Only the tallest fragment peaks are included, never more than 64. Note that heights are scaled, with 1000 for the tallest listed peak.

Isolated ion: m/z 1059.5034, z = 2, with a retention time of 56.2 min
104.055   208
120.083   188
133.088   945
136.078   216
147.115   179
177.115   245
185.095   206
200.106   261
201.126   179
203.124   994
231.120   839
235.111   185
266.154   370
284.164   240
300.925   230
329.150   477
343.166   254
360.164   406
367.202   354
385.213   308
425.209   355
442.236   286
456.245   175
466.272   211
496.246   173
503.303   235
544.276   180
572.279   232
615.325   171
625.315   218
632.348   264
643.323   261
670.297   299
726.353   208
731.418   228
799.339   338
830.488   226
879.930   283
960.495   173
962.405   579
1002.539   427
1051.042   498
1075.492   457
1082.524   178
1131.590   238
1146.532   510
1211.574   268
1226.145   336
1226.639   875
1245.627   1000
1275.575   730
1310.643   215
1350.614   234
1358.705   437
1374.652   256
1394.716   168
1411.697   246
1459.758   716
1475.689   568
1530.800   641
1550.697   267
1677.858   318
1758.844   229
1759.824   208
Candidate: MVEPSVTVEALYENM(+15.99)DFK
Confidence in the match: 0.90
Next best: nothing close
Elemental formula: C93H144N20O32S2
Calculated mass: 2116.9697 Da
Precursor mass error: +10.6 ppm
Share of listed intensity explained: 44%
Bonds covered: 11 of 17
From protein: HPr kinase/phosphorylase (hprK, A0A2X0QPX5)
Organism: Brochothrix thermosphacta
Neutral mass: 2116.992 Da
Order not fixed by the main ion series: M1-V2, P4-V6, N14-F17
Assigned peaks:
a2: 203.124
b2: 231.120
y10: 1275.575
y7: 962.405
y12: 1475.689
y9: 1146.532
y8: 1075.492
b3: 360.164
int. PSV-H2O: 266.154
y6: 799.339
int. PSVT: 385.213
y5: 670.297
y15++: 879.930
y10-CH4SO: 1211.574
b6: 643.323
y11: 1374.652
y12-CH4SO: 1411.697
int. PSV: 284.164
y15: 1758.844
b6-H2O: 625.315
Y immonium: 136.078
y11-CH4SO: 1310.643
M immonium: 104.055
b7-H2O: 726.353
F immonium: 120.083
y1: 147.115
y9-CH4SO: 1082.524
a6: 615.325
Likely co-fragmented peptide: QAELFATINEGDVVEGTVAR, charge 2, m/z 1060.05; its peaks: b2 200.106, b3 329.150, b4 442.236, y5 503.303, y6 632.348, y7 731.418, y8 830.488, y10 1002.539, y12 1245.627, y13 1358.705, y14 1459.758, y15 1530.800

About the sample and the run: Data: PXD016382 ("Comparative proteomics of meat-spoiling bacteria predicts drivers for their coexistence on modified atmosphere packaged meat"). Recorded for this sample: material: bacterial cells; medium: meat simulation medium; time: exponential growth phase. Peptides were produced with trypsin as the protease. Precursors were fragmented using HCD; instrument: Q Exactive HF-X.